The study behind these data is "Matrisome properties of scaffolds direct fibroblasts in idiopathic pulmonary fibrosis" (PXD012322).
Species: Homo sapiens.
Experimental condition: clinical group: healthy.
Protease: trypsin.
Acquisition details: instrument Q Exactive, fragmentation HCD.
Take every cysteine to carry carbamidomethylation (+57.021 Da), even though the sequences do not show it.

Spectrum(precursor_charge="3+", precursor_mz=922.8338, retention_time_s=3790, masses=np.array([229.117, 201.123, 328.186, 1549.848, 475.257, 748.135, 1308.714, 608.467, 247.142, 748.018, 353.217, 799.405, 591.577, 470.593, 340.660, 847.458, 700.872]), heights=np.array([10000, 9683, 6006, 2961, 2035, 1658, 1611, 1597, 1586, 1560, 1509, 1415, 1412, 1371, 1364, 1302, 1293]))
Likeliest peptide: DIVFLVDGSSALGLANFNAIRDFIAK, 0.60
Neutral mass: 2765.480 Da
Fragment ions: {"y11": 1308.71, "y14": 1549.85, "b2": 229.12, "b3": 328.19, "b4": 475.26, "a2": 201.12, "VF internal": 247.14}